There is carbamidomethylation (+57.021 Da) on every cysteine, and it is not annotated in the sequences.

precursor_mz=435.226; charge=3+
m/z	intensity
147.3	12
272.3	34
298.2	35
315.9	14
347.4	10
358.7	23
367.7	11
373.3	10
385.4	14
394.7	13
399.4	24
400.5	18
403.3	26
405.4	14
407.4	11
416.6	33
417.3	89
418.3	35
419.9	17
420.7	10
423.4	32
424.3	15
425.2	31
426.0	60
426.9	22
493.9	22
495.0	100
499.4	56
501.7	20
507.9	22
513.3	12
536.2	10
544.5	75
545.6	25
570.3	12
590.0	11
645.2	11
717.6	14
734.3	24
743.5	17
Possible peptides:
1. DTVPYSAANLPR, 99%
Modifications: none
Molecular formula: C57H90N16O19
Theoretical neutral mass: 1302.6568 Da
Bonds covered: 6 of 11
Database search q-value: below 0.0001
Observed mass: 1302.656 Da
Order not shown by the fragments: D1-T2, P4-A7, P11-R12
Peak identities: y2 (272.3) | b3-H2O (298.2) | b7^2+ (367.7) | y3 (385.4) | b8^2+ (403.3) | y9^2+ (495.0) | y4 (499.4) | b10-H2O^2+ (507.9) | y10^2+ (544.5) | y5 (570.3) | b7 (734.3)

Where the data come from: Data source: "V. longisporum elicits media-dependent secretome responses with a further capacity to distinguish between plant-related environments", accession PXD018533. The origin of the sample is Verticillium longisporum. Conditions of this sample: strain: Vl43; material: culture supernatant (exoproteome); medium: simulated xylem medium; time: 4 days in test medium after 4 days pre-culture. Enzyme: trypsin. Instrument: LTQ Orbitrap Velos; fragmentation: CID. MS2 resolution: low (0.5 m/z tolerance).